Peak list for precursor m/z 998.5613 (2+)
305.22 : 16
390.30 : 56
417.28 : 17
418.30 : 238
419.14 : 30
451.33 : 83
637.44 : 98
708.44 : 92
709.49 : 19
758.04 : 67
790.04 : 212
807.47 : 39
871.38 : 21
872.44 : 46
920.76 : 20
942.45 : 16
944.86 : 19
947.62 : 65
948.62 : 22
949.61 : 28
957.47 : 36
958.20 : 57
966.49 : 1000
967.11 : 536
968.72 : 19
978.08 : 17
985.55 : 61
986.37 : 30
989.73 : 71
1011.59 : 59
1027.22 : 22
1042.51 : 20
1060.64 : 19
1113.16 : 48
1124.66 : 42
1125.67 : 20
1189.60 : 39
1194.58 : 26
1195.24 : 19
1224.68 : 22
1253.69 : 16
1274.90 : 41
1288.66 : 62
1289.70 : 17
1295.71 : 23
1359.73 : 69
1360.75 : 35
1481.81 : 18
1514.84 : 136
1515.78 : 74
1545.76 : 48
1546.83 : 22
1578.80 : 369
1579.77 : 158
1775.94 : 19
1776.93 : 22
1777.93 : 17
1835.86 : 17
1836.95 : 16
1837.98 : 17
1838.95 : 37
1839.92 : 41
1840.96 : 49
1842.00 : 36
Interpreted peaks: 451.33 = y1; 637.44 = y2; 708.44 = y3; 807.47 = y4; 1011.59 = y6; 1124.66 = y7; 1578.80 = y12; 790.04 = y12++; 418.30 = b1; 872.44 = b6; 985.55 = b7; 1042.51 = b8; 1189.60 = b9; 1288.66 = b10; 1359.73 = b11; 1545.76 = b12; 390.30 = a1; 989.73 = prec-H2O++; 419.14 = b1 13C; 709.49 = y3 13C; 986.37 = b7 13C; 1125.67 = y7 13C; 1289.70 = b10 13C; 1360.75 = b11 13C; 1546.83 = b12 13C; 1579.77 = y12 13C
Top candidate: (tmtpro)-LPGGNEIGM(ox)VAWK(tmtpro)
Certainty: firm
Molecular formula: C78[13C]14H148N18[15N]4O24S | Theoretical neutral mass: 1995.1109 Da | Mass error: -1.4 ppm | Bonds covered: 8 of 12 | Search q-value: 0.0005 | Protein match: Acetyl-CoA carboxylase 1 (ACACA, Q13085) | Location: 1651-1663 | Measured neutral mass: 1995.108 Da

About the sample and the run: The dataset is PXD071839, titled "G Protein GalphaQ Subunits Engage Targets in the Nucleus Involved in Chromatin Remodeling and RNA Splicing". organism=Homo sapiens. Sample details: strain: HEK293A; material: cells; extract: streptavidin pulldown of biotinylated proteins; multiplexed conditions: Galphaq(Q209L)-TurboID, Galphaq(wild type)-TurboID, TurboID-CaaX control. The peptides come from proteins digested with trypsin. The peptide ions were fragmented by CID; the mass spectrometer was Orbitrap Fusion. Expect fragment mass errors of up to 0.5 m/z.